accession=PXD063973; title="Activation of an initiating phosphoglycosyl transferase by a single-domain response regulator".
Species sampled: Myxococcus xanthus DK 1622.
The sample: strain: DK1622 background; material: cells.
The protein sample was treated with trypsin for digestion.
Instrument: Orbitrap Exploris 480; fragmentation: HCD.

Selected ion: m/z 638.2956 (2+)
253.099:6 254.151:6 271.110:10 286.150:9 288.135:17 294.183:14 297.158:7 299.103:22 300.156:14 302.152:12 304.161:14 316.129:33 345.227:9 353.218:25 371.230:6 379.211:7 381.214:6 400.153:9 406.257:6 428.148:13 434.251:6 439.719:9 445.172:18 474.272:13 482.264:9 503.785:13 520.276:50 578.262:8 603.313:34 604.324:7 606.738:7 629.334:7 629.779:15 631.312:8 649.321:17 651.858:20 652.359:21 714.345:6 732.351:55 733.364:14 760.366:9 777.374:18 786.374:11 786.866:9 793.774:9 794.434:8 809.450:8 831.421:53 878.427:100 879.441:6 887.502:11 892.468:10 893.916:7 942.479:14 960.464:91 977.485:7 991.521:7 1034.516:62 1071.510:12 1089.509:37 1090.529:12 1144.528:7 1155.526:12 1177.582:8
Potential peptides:
1) WEEVEEEIGR (prob. 99%)
Calculated mass: 1274.5779 Da
Error: -1.0 ppm
Share of listed intensity explained: 35%
From protein: DUF262 domain-containing protein (MXAN_0599, Q1DEQ6)
Position in protein: 248-257
Species: Myxococcus xanthus
Order not shown by the fragments: I8-R10
Annotated peaks: {"288.135": "a2", "316.129": "b2", "345.227": "y3", "445.172": "b3", "474.272": "y4", "603.313": "y5", "629.779": "precursor-NH3(2+)", "714.345": "y6-H2O", "732.351": "y6", "831.421": "y7", "960.464": "y8", "1071.510": "y9-H2O", "1089.509": "y9"}
Likely interfering peptide: ELGVTQEPEFK, charge 2, m/z 638.83; its peaks: y2 294.183, b3 300.156, y4 520.276, y5 649.321, y6 777.374, y7 878.427, y9 1034.516